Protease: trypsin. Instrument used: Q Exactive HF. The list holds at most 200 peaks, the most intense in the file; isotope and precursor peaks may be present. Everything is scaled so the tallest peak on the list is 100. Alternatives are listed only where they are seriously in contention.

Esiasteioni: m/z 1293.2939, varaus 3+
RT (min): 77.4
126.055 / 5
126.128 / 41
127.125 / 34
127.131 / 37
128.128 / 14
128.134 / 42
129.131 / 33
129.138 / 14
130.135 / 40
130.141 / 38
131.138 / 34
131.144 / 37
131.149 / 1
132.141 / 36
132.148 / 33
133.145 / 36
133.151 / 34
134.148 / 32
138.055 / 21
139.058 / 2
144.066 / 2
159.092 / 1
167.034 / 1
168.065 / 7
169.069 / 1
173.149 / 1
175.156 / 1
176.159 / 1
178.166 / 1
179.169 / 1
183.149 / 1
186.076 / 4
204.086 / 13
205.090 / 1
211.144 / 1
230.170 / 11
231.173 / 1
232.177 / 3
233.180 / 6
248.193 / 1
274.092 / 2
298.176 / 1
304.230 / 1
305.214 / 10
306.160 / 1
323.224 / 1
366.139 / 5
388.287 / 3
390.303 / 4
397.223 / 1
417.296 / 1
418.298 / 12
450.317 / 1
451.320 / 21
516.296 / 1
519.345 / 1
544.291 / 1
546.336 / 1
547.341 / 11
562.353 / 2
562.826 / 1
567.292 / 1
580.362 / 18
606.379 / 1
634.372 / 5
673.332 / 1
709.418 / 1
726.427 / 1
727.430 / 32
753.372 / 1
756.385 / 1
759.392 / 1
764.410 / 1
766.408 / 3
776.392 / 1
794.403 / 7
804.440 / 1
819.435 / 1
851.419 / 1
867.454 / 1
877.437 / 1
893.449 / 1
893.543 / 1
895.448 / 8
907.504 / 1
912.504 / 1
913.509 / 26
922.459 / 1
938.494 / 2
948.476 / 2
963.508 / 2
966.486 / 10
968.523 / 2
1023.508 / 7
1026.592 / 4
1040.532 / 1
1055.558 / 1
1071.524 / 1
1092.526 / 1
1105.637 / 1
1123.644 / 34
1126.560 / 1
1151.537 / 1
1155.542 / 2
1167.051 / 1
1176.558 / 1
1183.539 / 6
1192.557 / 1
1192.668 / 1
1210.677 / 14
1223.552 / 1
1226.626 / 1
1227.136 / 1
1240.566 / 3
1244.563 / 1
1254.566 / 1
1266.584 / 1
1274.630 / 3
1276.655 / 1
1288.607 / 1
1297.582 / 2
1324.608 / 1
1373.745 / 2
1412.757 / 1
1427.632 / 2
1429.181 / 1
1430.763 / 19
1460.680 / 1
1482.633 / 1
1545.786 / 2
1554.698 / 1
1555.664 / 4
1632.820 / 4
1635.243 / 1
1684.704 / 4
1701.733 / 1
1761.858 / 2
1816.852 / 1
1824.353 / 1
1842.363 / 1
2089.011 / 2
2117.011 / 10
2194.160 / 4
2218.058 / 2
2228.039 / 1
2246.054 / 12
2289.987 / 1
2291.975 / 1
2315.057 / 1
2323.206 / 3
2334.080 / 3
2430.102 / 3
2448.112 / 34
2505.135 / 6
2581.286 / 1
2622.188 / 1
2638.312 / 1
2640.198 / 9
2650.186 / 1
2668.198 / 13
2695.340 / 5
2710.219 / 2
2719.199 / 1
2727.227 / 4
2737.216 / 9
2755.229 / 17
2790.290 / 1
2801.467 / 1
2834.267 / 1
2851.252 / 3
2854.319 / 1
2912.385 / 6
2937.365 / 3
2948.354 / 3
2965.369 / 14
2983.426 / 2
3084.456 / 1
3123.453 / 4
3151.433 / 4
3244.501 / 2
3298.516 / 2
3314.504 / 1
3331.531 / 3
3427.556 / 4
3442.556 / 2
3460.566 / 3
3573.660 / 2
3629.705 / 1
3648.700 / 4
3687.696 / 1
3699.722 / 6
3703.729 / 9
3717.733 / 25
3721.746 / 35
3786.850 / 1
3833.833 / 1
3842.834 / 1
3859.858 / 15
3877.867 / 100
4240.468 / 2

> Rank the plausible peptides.
[TMTpro]-LESC[Carbamidomethyl]TAGC[Carbamidomethyl]GGEEEK[TMTpro]ESDGYSPLWFEK[TMTpro] (99%)

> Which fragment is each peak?
126.13,tag reporter
127.13,tag reporter
127.13,tag reporter
128.13,tag reporter
128.13,tag reporter
129.13,tag reporter
129.14,tag reporter
130.14,tag reporter
130.14,tag reporter
131.14,tag reporter
131.14,tag reporter
131.15,tag reporter
132.14,tag reporter
132.15,tag reporter
133.15,tag reporter
133.15,tag reporter
134.15,tag reporter
159.09,imm W
183.15,internal-PL-CO
211.14,internal-PL
298.18,internal-SPL
305.21,intact tag
390.30,a1+
397.22,internal-PLW
418.30,b1+
451.32,y1+
519.35,a2+
544.29,internal-PLWF
547.34,b2+
562.35,y2-H2O+
580.36,y2+
606.38,a3+
634.37,b3+
673.33,internal-PLWFE
709.42,y3-H2O+
727.43,y3+
764.41,internal-K[TMTpro]ESD
766.41,a4+
776.39,b4-H2O+
794.40,b4+
867.45,a5+
877.44,b5-H2O+
895.45,b5+
913.51,y4+
938.49,a6+
948.48,b6-H2O+
966.49,b6+
1023.51,b7+
1026.59,y5+
1105.64,y6-H2O+
1123.64,y6+
1155.54,a8+
1167.05,b16++
1183.54,b8+
1192.67,y7-H2O+
1210.68,y7+
1226.63,y15++
1227.14,y15++ 13C
1240.57,b9+
1244.56,b18-NH3++
1297.58,b10+
1373.75,y8+
1412.76,y9-H2O+
1430.76,y9+
1545.79,y10+
1555.66,b12+
1632.82,y11+
1684.70,b13+
1761.86,y12+
2089.01,a14+
2117.01,b14+
2194.16,y13+
2218.06,a15+
2228.04,b15-H2O+
2246.05,b15+
2315.06,b16-H2O+
2323.21,y14+
2430.10,b17-H2O+
2448.11,b17+
2505.14,b18+
2581.29,y16+
2638.31,y17+
2640.20,a19+
2650.19,b19-H2O+
2668.20,b19+
2695.34,y18+
2727.23,a20+
2737.22,b20-H2O+
2755.23,b20+
2834.27,b21-H2O+
2912.39,y20+
2937.37,a22+
2948.35,b22-NH3+
2965.37,b22+
2983.43,y21+
3084.46,y22+
3123.45,a23+
3151.43,b23+
3244.50,y23+
3298.52,b24+
3314.50,y24-NH3+
3331.53,y24+
3427.56,b25+
3442.56,y25-H2O+
3460.57,y25+
3877.87,prec+